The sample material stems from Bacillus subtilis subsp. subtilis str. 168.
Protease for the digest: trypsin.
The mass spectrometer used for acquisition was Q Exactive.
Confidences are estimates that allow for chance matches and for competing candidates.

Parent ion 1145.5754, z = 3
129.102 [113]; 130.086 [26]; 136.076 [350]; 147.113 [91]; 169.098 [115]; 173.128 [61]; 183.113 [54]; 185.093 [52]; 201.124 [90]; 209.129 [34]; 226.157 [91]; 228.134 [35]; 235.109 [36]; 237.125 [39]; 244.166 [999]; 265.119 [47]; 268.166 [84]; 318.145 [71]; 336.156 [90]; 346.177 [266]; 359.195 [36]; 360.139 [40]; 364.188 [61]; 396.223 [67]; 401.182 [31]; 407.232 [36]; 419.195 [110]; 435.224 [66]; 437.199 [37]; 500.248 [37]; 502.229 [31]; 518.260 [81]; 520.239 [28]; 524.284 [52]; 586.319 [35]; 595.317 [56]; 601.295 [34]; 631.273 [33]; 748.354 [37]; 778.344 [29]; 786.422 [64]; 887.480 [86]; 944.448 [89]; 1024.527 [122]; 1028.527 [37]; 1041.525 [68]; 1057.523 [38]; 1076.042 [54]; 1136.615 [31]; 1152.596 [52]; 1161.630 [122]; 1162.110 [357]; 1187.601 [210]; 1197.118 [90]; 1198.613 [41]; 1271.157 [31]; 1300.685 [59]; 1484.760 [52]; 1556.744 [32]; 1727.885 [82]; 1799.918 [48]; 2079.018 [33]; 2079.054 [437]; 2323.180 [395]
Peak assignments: 147.113 y1; 244.166 y2; 359.195 y3; 586.319 y5; 786.422 y7; 887.480 y8; 1024.527 y9; 1187.601 y10; 1300.685 y11; 1727.885 y16; 1197.118 y23++; 201.124 b2; 364.188 b3; 435.224 b4; 129.102 y1-H2O; 130.086 y1-NH3; 226.157 y2-H2O; 1152.596 y22-H2O++; 183.113 b2-H2O; 346.177 b3-H2O; 518.260 b5-H2O; 748.354 b7-H2O; 173.128 a2; 407.232 a4; 169.098 internal AP; 228.134 internal VQ; 235.109 internal YA; 237.125 internal TY-CO; 265.119 internal TY; 268.166 internal PAV; 318.145 internal TYA-H2O; 336.156 internal TYA; 360.139 internal TEE; 396.223 internal PAVQ; 437.199 internal TYAT; 524.284 internal PAVQQ; 595.317 internal PAVQQA; 136.076 Imm-Y
Best candidate: VTYATTEEFAPAVQQAGGEALIYHTSLNIDPK
Confidence in the match: tentative, 45%
Next best: VTYATTEEFAPAVQQAGGEALLYHTSLNIDPK (tentative, 45%)
These differ only by I and L, which have the same mass.
Measured neutral mass: 3433.704 Da